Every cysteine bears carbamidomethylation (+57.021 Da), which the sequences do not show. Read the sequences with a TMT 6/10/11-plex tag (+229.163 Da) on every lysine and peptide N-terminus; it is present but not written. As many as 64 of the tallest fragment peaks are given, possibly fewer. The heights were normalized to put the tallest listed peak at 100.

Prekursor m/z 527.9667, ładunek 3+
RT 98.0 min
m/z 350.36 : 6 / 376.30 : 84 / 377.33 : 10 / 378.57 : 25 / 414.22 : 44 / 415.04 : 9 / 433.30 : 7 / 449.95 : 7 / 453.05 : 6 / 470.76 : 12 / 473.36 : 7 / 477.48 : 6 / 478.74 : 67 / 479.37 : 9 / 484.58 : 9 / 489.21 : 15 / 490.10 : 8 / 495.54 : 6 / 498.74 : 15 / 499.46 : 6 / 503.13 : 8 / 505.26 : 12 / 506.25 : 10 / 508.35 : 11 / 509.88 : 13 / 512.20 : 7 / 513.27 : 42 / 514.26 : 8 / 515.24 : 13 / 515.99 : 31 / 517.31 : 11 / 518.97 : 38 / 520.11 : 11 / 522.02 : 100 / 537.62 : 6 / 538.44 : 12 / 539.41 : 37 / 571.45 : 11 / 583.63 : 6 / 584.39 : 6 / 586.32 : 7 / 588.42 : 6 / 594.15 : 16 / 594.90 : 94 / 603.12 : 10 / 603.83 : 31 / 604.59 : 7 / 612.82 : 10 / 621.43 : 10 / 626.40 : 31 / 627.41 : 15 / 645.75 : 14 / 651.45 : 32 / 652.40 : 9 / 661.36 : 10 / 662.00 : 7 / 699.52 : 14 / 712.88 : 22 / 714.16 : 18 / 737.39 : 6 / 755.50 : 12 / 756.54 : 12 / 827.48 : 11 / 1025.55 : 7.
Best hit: DLIQGAESYK, confident
Modified residues: only the fixed ones
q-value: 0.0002
Source protein: GRIP and coiled-coil domain-containing protein 2 (GCC2, Q8IWJ2)
Location: 1011-1020
Organism: Homo sapiens
Observed mass: 1580.878 Da
Residues the ladder does not order: D1-I3
Peak assignments: 522.02 prec-H2O^3, 594.90 b_9-H2O^2, 376.30 y_1, 478.74 b_7^2, 414.22 b_6^2 or y_5^2, 513.27 b_8-H2O^2, 539.41 y_2, 626.40 y_3, 603.83 b_9^2, 378.57 y_4^2 or b_5^2, 627.41 y_3 M+1, 699.52 b_4, 756.54 b_5, 755.50 y_4, 827.48 b_6, 571.45 b_3, 377.33 y_1 M+1, 1025.55 b_8-H2O, 433.30 y_6-H2O^2, 737.39 y_4-H2O

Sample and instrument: The sample derives from Homo sapiens. The peptides come from proteins digested with trypsin. Spectra were recorded on Orbitrap Fusion Lumos using CID fragmentation. MS2 resolution: low (0.5 m/z tolerance).